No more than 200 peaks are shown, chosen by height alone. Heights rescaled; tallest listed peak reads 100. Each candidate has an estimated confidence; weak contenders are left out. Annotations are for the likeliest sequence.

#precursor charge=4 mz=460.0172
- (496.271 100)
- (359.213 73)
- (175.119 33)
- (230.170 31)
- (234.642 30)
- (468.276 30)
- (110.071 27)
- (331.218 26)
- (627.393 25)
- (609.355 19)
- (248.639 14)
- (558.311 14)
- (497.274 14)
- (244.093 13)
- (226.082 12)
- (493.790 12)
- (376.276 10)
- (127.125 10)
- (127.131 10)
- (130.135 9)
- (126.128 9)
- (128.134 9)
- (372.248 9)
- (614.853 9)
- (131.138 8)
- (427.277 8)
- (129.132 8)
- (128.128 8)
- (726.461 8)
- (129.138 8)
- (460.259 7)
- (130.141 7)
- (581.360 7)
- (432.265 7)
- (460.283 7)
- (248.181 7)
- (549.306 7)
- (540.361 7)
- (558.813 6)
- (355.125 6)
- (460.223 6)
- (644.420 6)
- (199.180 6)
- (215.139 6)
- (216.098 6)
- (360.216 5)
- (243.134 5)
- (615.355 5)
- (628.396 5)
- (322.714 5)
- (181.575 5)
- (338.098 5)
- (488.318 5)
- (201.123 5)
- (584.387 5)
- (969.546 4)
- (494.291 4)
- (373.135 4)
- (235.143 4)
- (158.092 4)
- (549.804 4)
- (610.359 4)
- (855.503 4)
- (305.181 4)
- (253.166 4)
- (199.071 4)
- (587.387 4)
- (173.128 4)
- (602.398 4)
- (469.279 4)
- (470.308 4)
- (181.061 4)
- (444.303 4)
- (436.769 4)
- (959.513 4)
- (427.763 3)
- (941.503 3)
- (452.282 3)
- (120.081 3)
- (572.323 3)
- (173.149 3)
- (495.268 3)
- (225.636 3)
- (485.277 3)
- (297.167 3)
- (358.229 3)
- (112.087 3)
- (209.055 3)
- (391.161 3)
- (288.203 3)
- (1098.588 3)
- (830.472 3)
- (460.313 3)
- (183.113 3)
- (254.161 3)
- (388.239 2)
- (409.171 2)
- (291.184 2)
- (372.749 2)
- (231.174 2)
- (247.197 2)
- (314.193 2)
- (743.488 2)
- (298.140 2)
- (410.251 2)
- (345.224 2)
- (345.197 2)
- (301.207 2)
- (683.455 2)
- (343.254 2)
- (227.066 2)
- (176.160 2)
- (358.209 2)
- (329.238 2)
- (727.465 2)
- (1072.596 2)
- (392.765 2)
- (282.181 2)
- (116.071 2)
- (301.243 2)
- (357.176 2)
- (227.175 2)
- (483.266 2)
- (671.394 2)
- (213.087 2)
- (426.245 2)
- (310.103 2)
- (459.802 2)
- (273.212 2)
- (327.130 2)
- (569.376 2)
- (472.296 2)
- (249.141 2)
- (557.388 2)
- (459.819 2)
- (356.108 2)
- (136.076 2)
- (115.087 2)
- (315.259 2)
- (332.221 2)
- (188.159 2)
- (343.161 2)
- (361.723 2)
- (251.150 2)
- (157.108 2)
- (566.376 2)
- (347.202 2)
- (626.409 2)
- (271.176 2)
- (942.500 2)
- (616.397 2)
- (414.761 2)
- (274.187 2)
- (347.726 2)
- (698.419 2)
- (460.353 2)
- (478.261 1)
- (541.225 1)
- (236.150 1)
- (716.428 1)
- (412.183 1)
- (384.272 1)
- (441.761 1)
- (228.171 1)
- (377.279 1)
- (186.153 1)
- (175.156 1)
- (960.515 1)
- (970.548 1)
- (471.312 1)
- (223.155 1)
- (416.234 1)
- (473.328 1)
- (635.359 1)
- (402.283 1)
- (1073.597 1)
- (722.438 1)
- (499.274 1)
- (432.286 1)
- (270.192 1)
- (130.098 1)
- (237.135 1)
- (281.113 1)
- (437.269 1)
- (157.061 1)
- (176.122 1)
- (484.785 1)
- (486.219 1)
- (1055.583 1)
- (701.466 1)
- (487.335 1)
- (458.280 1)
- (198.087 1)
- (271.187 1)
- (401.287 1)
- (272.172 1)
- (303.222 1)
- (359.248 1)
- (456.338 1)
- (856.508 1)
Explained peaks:
175.119	y1
331.218	y2
444.303	y3
557.388	y4
644.420	y5
322.714	y5 2+
743.488	y6
372.248	y6 2+
436.769	y7 2+
493.790	y8 2+
558.311	y9 2+
614.853	y10 2+
671.394	y11 2+
359.213	b1
496.271	b2
248.639	b2 2+
609.355	b3
305.181	b3 2+
722.438	b4
361.723	b4 2+
426.245	b5 2+
483.266	b6 2+
157.108	y1-H2O
158.092	y1-NH3
314.193	y2-NH3
427.277	y3-NH3
540.361	y4-NH3
626.409	y5-H2O
627.393	y5-NH3
726.461	y6-NH3
855.503	y7-NH3
427.763	y7-H2O 2+
969.546	y8-NH3
484.785	y8-H2O 2+
485.277	y8-NH3 2+
1098.588	y9-NH3
549.306	y9-H2O 2+
478.261	b2-H2O
468.276	a2
581.360	a3
173.128	internal SI-CO
183.113	internal SI-H2O
199.180	internal LI-CO
201.123	internal SI
215.139	internal IE-CO
216.098	internal EN-CO
223.155	internal HL-CO
226.082	internal EN-H2O
227.175	internal LI
243.134	internal IE
244.093	internal EN
251.150	internal HL
270.192	internal LR
343.161	internal NEV
355.125	internal ENE-H2O
357.176	internal IEN
373.135	internal ENE
470.308	internal SILR
486.219	internal IENE
110.071	immonium H
112.087	immonium R-NH3
230.170	whole tag
126.128	reporter ion
127.125	reporter ion
127.131	reporter ion
128.128	reporter ion
128.134	reporter ion
129.132	reporter ion
129.138	reporter ion
130.135	reporter ion
130.141	reporter ion
131.138	reporter ion
176.122	y1 iso1
231.174	whole tag iso1
249.141	b2 2+ iso1
332.221	y2 iso1
360.216	b1 iso1
372.749	y6 2+ iso1
437.269	y7 2+ iso1
469.279	a2 iso1
471.312	internal SILR iso1
494.291	y8 2+ iso1
497.274	b2 iso1
549.804	y9-H2O 2+ iso1
558.813	y9 2+ iso1
610.359	b3 iso1
615.355	y10 2+ iso1
628.396	y5-NH3 iso1
727.465	y6-NH3 iso1
856.508	y7-NH3 iso1
970.548	y8-NH3 iso1
Call: [TMT6plex]-EHLIENEVSILRR - 99%
Modified residues: a TMT 6/10/11-plex tag on the N-terminus
Source protein: Serine/threonine-protein kinase DCLK2 (Dclk2, Q6PGN3)
Protein's organism: Mus musculus
Order not shown by the fragments: none

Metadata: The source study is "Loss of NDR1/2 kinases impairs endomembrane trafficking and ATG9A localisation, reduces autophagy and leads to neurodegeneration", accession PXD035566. Source organism: Mus musculus. Conditions of this sample: strain: C57BL/6J background; material: hippocampus; time: postnatal day 20; extract: total proteome (phospho-enrichment flow-through), high-pH reversed-phase fraction; tmt mix: 5 control and 5 Ndr1/2 double knockout hippocampi; fraction: high-pH fraction 4. Enzymatic digestion was performed using trypsin. Instrument: Orbitrap Eclipse; fragmentation: HCD.